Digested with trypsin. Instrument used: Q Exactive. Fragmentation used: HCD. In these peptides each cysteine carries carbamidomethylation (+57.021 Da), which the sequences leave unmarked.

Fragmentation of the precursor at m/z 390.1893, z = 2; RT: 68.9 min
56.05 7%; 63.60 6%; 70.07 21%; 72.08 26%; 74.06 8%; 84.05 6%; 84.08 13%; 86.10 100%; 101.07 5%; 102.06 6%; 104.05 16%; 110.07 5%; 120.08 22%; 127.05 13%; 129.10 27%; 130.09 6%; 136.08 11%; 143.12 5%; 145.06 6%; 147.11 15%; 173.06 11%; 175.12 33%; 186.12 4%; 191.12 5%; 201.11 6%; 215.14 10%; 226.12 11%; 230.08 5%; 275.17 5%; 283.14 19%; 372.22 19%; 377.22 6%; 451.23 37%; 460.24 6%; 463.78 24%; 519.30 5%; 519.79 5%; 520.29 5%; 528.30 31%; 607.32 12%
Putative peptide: GDGVFER
ID confidence: 90%
Next best: none found
PTMs: none
Calculated monoisotopic mass: 778.3610 Da
Explained intensity: 28%
Backbone bonds with an ion: 4 of 6
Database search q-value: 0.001
Neutral mass: 778.364 Da
Order not fixed by the main ion series: G1-D2, F5-E6
Ion assignments:
72.08	imm V
84.05	imm E-H2O
102.06	imm E
120.08	imm F
145.06	a2
173.06	b2
175.12	y1
230.08	b3
451.23	y3
607.32	y5